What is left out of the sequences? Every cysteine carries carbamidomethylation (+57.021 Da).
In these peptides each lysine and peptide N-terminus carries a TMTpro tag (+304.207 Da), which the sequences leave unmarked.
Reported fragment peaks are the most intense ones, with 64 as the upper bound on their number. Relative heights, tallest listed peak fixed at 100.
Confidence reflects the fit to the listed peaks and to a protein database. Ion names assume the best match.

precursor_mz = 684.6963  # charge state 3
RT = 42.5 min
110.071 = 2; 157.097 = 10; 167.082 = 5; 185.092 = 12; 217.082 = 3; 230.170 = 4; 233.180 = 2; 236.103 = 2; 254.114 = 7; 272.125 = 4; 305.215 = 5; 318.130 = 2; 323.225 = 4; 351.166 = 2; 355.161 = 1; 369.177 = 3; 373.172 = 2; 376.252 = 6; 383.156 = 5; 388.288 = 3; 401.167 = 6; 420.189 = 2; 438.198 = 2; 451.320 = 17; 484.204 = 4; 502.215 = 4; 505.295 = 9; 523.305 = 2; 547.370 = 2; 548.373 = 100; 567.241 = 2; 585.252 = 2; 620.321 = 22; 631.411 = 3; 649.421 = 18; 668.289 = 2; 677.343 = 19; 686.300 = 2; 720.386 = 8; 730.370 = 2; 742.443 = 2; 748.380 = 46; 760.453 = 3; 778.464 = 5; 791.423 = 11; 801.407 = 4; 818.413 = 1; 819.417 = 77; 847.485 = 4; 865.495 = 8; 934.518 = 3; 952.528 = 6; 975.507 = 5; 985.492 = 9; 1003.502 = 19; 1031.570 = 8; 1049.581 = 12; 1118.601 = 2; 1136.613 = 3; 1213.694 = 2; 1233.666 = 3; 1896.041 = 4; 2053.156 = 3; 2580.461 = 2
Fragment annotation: y1 +K 451.32; y2 +P 548.37; y3 +T 649.42; y4 +E 778.46; y5 +S 865.50; y6 +S 952.53; y7 +P 1049.58; y8 +S 1136.61; y9 +P 1233.67; b1 +A 376.25; b2 +E 505.30; b3 +D 620.32; b4 +G 677.34; b5 +A 748.38; b6 +A 819.42; b8 +PS 1003.50; y3-H2O 631.41; y4-H2O 760.45; y5-H2O 847.49; y6-H2O 934.52; y7-H2O 1031.57; y8-H2O 1118.60; b5-H2O 730.37; b6-H2O 801.41; b8-H2O 985.49; a5 720.39; a6 791.42; a8 975.51; PS-CO internal 157.10; PS-H2O internal 167.08; PS internal 185.09; SE internal 217.08; SPS-H2O internal 254.11; SPS internal 272.13; SET internal 318.13; PSPS internal 369.18; PSSE internal 401.17; PSSET internal 502.22; PSPSSE internal 585.25; cleaved tag 305.22
Match: AEDGAAPSPSSETPK, very strong
Molecular formula: C75[13C]14H144N18[15N]4O32 | Bond coverage: 14 of 14 | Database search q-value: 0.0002 | Species: Rattus norvegicus | Observed mass: 2051.067 Da | Order not fixed by the main ion series: none

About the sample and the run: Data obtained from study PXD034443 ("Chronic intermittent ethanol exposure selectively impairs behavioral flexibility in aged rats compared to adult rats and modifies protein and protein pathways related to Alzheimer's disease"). organism=Rattus norvegicus. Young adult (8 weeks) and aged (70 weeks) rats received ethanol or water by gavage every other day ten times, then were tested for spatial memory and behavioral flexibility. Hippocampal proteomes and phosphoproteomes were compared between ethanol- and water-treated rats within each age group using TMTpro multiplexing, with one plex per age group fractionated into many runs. Sample conditions: material: hippocampus; time: young adult (8 weeks old at start); tmt mix: ethanol gavage and water gavage rats; fraction: 11. Digestion: trypsin. Note that the instrument was Q Exactive HF.